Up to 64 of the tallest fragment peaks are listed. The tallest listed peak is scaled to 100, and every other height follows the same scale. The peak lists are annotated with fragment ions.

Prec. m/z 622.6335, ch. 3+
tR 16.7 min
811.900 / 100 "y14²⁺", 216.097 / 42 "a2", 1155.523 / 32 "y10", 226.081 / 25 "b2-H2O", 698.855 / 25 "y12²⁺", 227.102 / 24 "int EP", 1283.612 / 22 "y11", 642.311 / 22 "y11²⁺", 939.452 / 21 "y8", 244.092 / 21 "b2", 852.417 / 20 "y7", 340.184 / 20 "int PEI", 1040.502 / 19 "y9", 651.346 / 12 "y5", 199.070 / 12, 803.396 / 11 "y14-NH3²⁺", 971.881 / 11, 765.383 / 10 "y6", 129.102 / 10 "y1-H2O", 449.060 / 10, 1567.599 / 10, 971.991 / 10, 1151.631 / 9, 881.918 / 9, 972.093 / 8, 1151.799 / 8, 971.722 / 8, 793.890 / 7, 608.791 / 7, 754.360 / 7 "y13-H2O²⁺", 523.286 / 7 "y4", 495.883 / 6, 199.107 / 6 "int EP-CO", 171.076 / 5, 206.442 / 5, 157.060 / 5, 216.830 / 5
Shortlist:
  NEPEIKDTSSNQNYVK: 99%
Elemental formula: C78H124N22O31
Intensity explained: 77%
Bonds covered: 10 of 15
Protein's organism: Spironucleus salmonicida
Order not fixed by the main ion series: N1-E2, P3-E4, N13-K16

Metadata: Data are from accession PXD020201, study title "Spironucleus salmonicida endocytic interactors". Sample origin: Spironucleus salmonicida. The sample: extract: native anti-HA co-immunoprecipitation eluate. Protein digestion was performed with trypsin. The experiment used Orbitrap Fusion Lumos as its mass spectrometer.